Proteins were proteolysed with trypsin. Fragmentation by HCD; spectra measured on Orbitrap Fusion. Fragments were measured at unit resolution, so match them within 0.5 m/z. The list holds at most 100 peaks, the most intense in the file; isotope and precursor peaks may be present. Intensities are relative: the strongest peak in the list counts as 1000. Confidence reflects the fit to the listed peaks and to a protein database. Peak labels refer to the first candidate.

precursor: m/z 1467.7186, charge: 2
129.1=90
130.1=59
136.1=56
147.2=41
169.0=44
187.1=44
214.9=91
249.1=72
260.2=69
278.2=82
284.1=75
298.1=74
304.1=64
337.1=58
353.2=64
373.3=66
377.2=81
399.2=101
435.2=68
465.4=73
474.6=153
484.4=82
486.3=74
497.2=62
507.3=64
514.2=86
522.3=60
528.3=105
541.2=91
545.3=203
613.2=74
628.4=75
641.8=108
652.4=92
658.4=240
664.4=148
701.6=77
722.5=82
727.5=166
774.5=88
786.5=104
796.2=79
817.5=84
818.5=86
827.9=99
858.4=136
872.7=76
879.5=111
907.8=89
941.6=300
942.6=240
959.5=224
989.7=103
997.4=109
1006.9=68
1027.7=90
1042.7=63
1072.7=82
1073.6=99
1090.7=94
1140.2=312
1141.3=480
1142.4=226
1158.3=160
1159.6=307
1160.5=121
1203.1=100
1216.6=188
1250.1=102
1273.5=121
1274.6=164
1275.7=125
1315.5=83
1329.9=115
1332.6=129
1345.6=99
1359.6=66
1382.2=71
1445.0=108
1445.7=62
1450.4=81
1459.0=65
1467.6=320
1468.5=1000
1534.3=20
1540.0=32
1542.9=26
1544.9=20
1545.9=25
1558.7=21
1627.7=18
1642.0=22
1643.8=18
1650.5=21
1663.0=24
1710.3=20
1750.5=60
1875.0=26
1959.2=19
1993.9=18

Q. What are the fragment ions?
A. 1159.6 is y11 or b10, 941.6 is y9, 658.4 is y6, 959.5 is b8, 545.3 is y5, 1216.6 is y12, 727.5 is b6, 1274.6 is b11, 474.6 is y4, 664.4 is y13-H2O 2+, 858.4 is b7, 1275.7 is b11 isotope, 879.5 is y17-H2O 2+ or b16-H2O 2+, 997.4 is b18 2+, 528.3 is y5-NH3, 1345.6 is y13, 129.1 is y1-H2O, 484.4 is b4, 1072.7 is y10, 260.2 is y2, 373.3 is y3, 1459.0 is precursor-H2O 2+, 1042.7 is b9-H2O, 337.1 is b3-H2O, 147.2 is y1, 1875.0 is y18, 1993.9 is b18, 1643.8 is y16-NH3

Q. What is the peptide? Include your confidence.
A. LKLEQDMTTVDEADEGSMPADIATLLK (near certain, 99%)

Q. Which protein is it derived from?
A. SWI/SNF-related matrix-associated actin-dependent regulator of chromatin subfamily A containing DEAD/H box 1 (Smarcad1, Q04692), residues 990 to 1016.